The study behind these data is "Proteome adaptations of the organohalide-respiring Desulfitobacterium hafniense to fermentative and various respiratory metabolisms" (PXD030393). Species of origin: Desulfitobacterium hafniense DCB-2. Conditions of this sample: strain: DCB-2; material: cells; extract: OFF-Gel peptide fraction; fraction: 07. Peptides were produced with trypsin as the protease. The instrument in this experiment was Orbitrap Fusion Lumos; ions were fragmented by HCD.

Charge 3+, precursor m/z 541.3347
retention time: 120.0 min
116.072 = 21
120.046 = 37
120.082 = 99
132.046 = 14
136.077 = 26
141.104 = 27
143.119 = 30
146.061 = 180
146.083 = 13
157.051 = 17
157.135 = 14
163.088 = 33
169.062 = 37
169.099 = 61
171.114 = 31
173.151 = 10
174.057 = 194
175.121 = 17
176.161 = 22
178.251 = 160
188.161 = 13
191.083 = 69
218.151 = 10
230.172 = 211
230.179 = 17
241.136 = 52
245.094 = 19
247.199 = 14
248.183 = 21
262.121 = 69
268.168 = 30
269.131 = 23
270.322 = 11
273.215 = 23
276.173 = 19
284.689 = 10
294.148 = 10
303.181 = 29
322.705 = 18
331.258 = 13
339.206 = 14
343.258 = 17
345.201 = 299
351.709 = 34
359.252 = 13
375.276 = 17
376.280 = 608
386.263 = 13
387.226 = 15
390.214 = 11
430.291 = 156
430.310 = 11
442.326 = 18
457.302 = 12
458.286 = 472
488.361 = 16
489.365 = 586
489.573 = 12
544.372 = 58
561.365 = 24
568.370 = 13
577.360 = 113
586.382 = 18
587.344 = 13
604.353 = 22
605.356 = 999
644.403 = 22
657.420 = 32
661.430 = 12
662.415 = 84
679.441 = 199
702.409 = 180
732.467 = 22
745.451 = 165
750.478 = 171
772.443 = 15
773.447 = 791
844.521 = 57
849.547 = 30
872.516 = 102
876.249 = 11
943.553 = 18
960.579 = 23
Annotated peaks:
* 605.356 = b3
* 773.447 = b5
* 376.280 = y1
* 489.365 = y2
* 458.286 = b2
* 345.201 = b1
* 230.172 = cleaved tag
* 679.441 = y3
* 702.409 = b4
* 750.478 = y4
* 745.451 = a5
* 430.291 = a2
* 577.360 = a3
* 872.516 = b6
* 120.082 = imm. F
* 662.415 = y3-17
* 262.121 = AW(+3.99) internal
* 169.099 = PA internal
* 844.521 = a6
* 171.114 = AV internal
* 849.547 = y5
* 143.119 = AV-28 internal
* 268.168 = PAV internal
* 141.104 = PA-28 internal
* 732.467 = y4-18
* 943.553 = b7
* 339.206 = PAVA internal
* 587.344 = b3-18
* 359.252 = y1-17
* 661.430 = y3-18
Proposed peptide: (+229.16)-DIFPAVAW(+3.99)LK(+229.16) (90%)
Molecular formula: C73[13C]8H126N14[15N]2O18 | Precursor mass error: +10.9 ppm | Bond coverage: 9 of 9 | Measured neutral mass: 1620.982 Da